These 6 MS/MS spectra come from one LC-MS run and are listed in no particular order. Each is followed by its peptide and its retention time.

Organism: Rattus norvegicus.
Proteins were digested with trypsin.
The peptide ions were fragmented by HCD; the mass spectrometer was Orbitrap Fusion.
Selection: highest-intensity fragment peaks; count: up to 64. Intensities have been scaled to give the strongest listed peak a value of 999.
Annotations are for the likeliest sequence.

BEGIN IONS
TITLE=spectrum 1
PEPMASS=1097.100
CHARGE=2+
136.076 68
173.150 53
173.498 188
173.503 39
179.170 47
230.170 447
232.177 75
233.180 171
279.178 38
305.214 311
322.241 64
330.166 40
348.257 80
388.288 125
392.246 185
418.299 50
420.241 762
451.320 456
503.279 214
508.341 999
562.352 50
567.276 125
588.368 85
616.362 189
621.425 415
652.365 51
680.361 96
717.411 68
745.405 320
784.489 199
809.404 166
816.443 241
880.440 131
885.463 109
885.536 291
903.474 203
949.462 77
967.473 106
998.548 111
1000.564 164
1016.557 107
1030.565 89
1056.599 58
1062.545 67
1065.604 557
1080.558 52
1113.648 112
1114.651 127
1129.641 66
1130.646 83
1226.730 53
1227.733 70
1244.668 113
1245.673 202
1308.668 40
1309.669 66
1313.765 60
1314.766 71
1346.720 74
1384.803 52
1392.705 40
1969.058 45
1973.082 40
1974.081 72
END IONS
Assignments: y1 +K[TMTpro] 451.320, y2 +G 508.341, y3 +L 621.425, y4 +Y 784.489, y5 +T 885.536, y6 +D 1000.564, y7 +L 1113.648, y8 +I 1226.730, y9 +S 1313.765, y10 +A 1384.803, b1 +[TMTpro]-D 420.241, b2 +M[Oxidation] 567.276, b3 +L 680.361, b4 +E 809.404, b5 +A 880.440, b6 +S 967.473, b7 +I 1080.558, b9 +LD 1308.668, b2-CH4SO 503.279, b3-CH4SO 616.362, b4-CH4SO 745.405, b5-CH4SO 816.443, b6-CH4SO 903.474, b6-H2O 949.462, b7-CH4SO 1016.557, b7-H2O 1062.545, b8-CH4SO 1129.641, b9-CH4SO 1244.668, a1 392.246, a3 652.365, int(LDT) 330.166, Y immonium 136.076, whole tag 305.214, y7 isotope 1114.651, b8-CH4SO isotope 1130.646, y8 isotope 1227.733, y9 isotope 1314.766
Sequence: [TMTpro]-DM[Oxidation]LEASILDTYLGK[TMTpro]
Conf.: high
Eluted at 94.5 min

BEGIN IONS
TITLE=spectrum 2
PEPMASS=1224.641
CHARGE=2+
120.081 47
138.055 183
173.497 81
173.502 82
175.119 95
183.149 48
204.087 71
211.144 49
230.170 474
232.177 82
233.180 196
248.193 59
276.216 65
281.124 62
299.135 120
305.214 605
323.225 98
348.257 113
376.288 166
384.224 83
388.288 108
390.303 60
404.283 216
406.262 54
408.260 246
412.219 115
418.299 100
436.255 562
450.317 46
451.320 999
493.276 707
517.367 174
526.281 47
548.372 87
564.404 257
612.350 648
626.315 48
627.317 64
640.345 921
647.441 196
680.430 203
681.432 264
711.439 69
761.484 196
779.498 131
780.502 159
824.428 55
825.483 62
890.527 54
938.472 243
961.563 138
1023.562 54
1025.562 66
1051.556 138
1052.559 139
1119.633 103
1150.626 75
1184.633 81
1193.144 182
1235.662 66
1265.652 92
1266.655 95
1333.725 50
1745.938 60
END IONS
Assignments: y1 +K[TMTpro] 451.320, y2 +I 564.404, y3 +M[Oxidation] 711.439, y4 +N 825.483, y6 +AE 1025.562, b1 +[TMTpro]-M 436.255, b2 +G 493.276, b3 +F 640.345, b5 +PS 824.428, b6 +N 938.472, b7 +I 1051.556, b8 +V 1150.626, b9 +D 1265.652, y3-CH4SO 647.441, y4-CH4SO 761.484, y5-CH4SO 890.527, y6-CH4SO 961.563, y8-CH4SO 1119.633, y10-CH4SO 1333.725, a1 408.260, a3 612.350, a7 1023.562, int(PSN-H2O) 281.124, int(PSN) 299.135, int(PSNI) 412.219, int(PSNIVD) 626.315, F immonium 120.081, whole tag 305.214, b7 isotope 1052.559, b9 isotope 1266.655
Sequence: [TMTpro]-MGFPSNIVDSAAENM[Oxidation]IK[TMTpro]
Conf.: high
Eluted at 88.9 min

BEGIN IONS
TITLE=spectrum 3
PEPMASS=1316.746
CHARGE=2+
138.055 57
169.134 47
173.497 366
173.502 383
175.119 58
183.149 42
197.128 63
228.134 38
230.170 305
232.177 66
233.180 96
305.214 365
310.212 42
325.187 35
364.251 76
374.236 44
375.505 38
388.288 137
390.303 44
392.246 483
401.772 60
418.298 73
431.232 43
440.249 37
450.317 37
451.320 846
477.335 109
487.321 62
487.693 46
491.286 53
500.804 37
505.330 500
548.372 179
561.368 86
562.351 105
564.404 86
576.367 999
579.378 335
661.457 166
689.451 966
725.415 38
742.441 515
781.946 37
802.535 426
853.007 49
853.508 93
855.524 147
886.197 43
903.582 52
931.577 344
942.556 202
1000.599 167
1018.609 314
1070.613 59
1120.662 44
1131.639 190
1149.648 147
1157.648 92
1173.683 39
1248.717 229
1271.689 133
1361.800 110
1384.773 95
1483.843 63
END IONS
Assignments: y1 +K[TMTpro] 451.320, y2 +Q 579.378, y3 +Y 742.441, y4 +L 855.524, y5 +S 942.556, y6 +Q 1070.613, y7 +S 1157.648, y8 +N 1271.689, y9 +L 1384.773, y10 +V 1483.843, b1 +[TMTpro]-S 392.246, b2 +L 505.330, b3 +A 576.367, b4 +I 689.451, b5 +L 802.535, b6 +E 931.577, b7 +S 1018.609, b8 +M 1149.648, b9 +V 1248.717, b10 +L 1361.800, y2-H2O 561.368, y2-NH3 562.351, y3-NH3 725.415, b2-H2O 487.321, b7-H2O 1000.599, b8-H2O 1131.639, a1 364.251, a2 477.335, a3 548.372, a4 661.457, a6 903.582, int(LN) 228.134, int(SMVL) 431.232, whole tag 305.214
Sequence: [TMTpro]-SLAILESMVLNSQSLYQK[TMTpro]
Conf.: high
Eluted at 100.4 min

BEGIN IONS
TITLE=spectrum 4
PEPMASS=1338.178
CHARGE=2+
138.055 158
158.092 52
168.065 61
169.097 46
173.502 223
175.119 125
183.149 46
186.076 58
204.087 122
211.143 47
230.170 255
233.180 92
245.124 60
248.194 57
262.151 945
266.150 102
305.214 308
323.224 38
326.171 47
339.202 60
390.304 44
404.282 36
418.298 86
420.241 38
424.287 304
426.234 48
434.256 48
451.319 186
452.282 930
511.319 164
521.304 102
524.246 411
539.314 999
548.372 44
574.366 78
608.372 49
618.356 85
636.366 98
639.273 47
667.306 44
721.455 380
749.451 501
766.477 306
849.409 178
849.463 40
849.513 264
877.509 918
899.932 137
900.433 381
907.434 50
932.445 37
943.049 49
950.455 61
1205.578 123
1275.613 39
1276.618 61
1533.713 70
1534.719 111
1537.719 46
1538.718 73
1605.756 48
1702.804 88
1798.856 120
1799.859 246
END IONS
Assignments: y1 +R 175.119, y2 +S 262.151, y4 +FD 524.246, y5 +D 639.273, y7 +PL 849.409, y8 +T 950.455, y11 +PSA 1205.578, y15 1533.713, y18 +PPA 1798.856, y18++ 899.932, b1 +[TMTpro]-F 452.282, b2 +S 539.314, b3 +P 636.366, b4 +L 749.451, b5 +Q 877.509, y1-NH3 158.092, y2-NH3 245.124, y8-H2O 932.445, b2-H2O 521.304, b3-H2O 618.356, a1 424.287, a2 511.319, a3 608.372, a4 721.455, a5 849.513, int(PA) 169.097, int(PL-CO) 183.149, int(PL) 211.143, int(PPA) 266.150, int(PLD) 326.171, int(PLQ) 339.202, int(SPLQ) 426.234, whole tag 305.214, y15 isotope 1534.719, y18 isotope 1799.859
Sequence: [TMTpro]-FSPLQPPAPSGSPSATPLDFDSR
Conf.: high
Eluted at 88.9 min

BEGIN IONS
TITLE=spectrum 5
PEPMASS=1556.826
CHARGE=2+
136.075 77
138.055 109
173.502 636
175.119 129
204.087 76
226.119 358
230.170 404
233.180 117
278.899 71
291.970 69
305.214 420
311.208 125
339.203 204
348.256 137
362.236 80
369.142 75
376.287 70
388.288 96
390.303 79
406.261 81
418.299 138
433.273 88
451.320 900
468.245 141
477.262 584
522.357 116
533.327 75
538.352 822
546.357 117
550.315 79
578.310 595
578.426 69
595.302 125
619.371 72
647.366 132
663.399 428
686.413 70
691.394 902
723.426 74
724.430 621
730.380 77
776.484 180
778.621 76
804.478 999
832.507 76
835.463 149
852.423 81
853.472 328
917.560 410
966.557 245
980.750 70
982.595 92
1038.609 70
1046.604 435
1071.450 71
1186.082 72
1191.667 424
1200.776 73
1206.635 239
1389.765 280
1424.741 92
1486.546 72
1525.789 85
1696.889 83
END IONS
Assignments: y1 +K[TMTpro] 451.320, y2 +S 538.352, y3 +W 724.430, y4 +E 853.472, y5 +I 966.557, y7 +PQ 1191.667, y9 +PT 1389.765, b1 +[TMTpro]-G 362.236, b2 +D 477.262, b3 +T 578.310, b4 +L 691.394, b5 +L 804.478, b6 +L 917.560, b7 +E 1046.604, b8 +C[Carbamidomethyl] 1206.635, b10 +FA 1424.741, y4-H2O 835.463, a3 550.315, a4 663.399, a5 776.484, int(PQ) 226.119, int(PQI) 339.203, int(PQIE) 468.245, whole tag 305.214
Sequence: [TMTpro]-GDTLLLEC[Carbamidomethyl]FAEGLPTPQIEWSK[TMTpro]
Conf.: high
Eluted at 98.9 min

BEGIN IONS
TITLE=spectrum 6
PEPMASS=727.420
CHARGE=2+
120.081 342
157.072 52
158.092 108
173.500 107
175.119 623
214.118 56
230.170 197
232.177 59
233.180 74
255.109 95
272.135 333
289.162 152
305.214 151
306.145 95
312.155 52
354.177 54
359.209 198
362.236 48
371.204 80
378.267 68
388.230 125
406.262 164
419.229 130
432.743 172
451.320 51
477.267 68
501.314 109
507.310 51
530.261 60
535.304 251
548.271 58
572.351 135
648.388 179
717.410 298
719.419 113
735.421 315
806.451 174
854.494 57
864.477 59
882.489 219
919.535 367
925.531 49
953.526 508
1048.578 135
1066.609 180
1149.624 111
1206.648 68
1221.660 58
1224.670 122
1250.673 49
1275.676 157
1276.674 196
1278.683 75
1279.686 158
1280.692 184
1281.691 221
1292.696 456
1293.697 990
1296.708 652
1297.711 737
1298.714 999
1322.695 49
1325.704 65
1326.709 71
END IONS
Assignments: y1 +R 175.119, y2 +N 289.162, y3 +V 388.230, y4 +L 501.314, y5 +A 572.351, y6 +F 719.419, y7 +S 806.451, y8 +L 919.535, y9 +E 1048.578, b1 +[TMTpro]-T 406.262, b2 +E 535.304, b3 +L 648.388, b4 +S 735.421, b5 +F 882.489, b6 +A 953.526, b7 +L 1066.609, y1-NH3 158.092, y2-NH3 272.135, y3-NH3 371.204, b4-H2O 717.410, b5-H2O 864.477, a1 378.267, a2 507.310, a5 854.494, a6 925.531, int(VN) 214.118, int(SFA) 306.145, int(LSFA) 419.229, F immonium 120.081, whole tag 305.214
Sequence: [TMTpro]-TELSFALVNR
Conf.: high
Eluted at 67.3 min